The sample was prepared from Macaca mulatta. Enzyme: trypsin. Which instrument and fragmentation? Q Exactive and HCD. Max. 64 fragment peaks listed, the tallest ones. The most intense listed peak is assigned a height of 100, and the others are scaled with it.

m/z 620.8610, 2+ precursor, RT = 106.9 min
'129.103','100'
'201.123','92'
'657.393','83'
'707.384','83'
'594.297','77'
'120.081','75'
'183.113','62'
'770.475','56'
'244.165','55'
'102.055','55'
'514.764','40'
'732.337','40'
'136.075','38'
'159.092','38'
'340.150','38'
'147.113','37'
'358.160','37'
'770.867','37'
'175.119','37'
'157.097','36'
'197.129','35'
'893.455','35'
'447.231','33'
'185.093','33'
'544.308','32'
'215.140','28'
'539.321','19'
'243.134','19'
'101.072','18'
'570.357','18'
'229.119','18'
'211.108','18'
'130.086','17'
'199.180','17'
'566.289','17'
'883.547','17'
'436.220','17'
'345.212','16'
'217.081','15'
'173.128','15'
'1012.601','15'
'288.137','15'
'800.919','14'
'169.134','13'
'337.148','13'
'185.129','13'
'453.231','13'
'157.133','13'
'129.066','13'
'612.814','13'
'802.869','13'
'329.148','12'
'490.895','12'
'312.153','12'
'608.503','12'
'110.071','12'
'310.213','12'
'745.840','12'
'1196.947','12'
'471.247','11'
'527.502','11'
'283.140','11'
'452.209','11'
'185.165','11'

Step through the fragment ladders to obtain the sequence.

From precursor m/z 620.8610 and charge 2+, the neutral mass comes to 1239.707 Da.

Starting from water plus a proton (19.018), the y series reads from the C-terminus:
y1 147.113: +128.095 = K
y2 244.165: +97.052 = P
y3 345.212: +101.047 = T
y5 544.308: +199.096 = a gap, perhaps A + Q
y6 657.393: +113.085 = L/I
y7 770.475: +113.082 = L/I
y9 1012.601: +242.126 = a gap, perhaps E + L/I, or K + N
From the last y ion up to MH+: 228.11 = a gap, perhaps D + L/I, or E + V

The b ladder begins at 1.007 (a proton) and is read from the N-terminus:
b2 229.119: +228.112 = a gap, perhaps D + L/I, or E + V, or M + P
b3 358.160: +129.041 = E
b4 471.247: +113.087 = L/I

Together the steps give {228.112}ELLL{199.096}TPK, with each open stretch written as its mass. L = Leu or Ile.

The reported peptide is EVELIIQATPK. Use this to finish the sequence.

The gap of 228.112 is EV, calculated 228.111.
The gap of 199.096 is QA, calculated 199.096.
Its calculated mass is 1239.707 Da, and the precursor gives 1239.707.

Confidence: very strong
Annotated peaks: 129.10 (y1-H2O), 201.12 (a2), 657.39 (y6), 770.48 (y7), 244.17 (y2), 102.06 (a1), 340.15 (b3-H2O), 147.11 (y1), 358.16 (b3), 544.31 (y5), 101.07 (Q immonium), 229.12 (b2), 211.11 (b2-H2O), 130.09 (y1-NH3), 345.21 (y3), 1012.60 (y9), 453.23 (b4-H2O), 471.25 (b4)